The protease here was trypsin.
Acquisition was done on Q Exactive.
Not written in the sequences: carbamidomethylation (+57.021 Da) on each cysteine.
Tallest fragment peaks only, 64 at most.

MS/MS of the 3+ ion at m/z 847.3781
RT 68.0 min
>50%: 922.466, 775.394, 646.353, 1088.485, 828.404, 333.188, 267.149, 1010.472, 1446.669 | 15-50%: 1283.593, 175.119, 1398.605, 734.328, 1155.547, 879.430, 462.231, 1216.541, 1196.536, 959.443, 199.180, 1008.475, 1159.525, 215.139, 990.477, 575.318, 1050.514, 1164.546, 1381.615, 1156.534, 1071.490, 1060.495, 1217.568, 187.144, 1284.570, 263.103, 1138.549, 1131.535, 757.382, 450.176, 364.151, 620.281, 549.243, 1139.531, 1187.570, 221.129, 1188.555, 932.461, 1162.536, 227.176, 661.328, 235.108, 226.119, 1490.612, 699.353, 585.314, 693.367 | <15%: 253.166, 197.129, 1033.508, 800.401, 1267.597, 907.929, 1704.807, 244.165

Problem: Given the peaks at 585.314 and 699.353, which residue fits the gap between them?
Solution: Difference 114.039, in line with asparagine (N) (residue mass 114.043).

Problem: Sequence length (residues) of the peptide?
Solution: Number of residues: 21.

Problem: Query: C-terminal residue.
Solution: Arginine, i.e. R.

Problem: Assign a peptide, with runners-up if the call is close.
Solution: {"IRWENEMEAGCNQFEALEGTR": "99%"}

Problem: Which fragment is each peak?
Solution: 922.466 [y8], 775.394 [y7], 646.353 [y6], 1088.485 [b8], 828.404 [b6], 333.188 [y3], 175.119 [y1], 462.231 [y4], 1216.541 [b10], 959.443 [b7], 1159.525 [b9], 575.318 [y5], 1050.514 [y9], 1381.615 [y12], 1060.495 [a8], 757.382 [y7-H2O], 1188.555 [a10], 1490.612 [b12], 699.353 [b5], 585.314 [b4], 253.166 [b2-NH3], 1033.508 [y9-NH3], 800.401 [a6]

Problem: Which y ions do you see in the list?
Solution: y1, y3, y4, y5, y6, y7, y8, y9 and y12.